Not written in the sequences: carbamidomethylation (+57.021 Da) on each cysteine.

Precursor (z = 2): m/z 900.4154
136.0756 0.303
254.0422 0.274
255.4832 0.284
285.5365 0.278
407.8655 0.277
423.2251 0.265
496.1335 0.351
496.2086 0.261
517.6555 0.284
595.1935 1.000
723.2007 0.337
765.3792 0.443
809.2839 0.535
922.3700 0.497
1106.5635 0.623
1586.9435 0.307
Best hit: [-17.0265]-QDCAHVDIISPGTFEK
Probability correct: 0.90
Close rivals: n/a
Molecular formula: C78H118N20O27S | Explained intensity: 53% | Bond coverage: 6 of 15 | Protein: Enterobactin synthase component F (entF, P11454) | Protein positions: 1267-1282 | Taxon: Escherichia coli | Neutral mass: 1798.816 Da | Order taken from the database: Q1-H5, S10-T13, F14-K16
Fragment ions:
423.23,y3
595.19,b5
765.38,y7
809.28,b7
922.37,b8
1106.56,y10

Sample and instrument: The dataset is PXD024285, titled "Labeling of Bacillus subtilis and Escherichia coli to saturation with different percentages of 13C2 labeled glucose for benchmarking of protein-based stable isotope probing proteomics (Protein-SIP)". Species in the dataset: Escherichia coli and Bacillus subtilis subsp. subtilis 6051-HGW. enzyme=trypsin. The fragmentation method was HCD, and the measurements were made on Q Exactive Plus.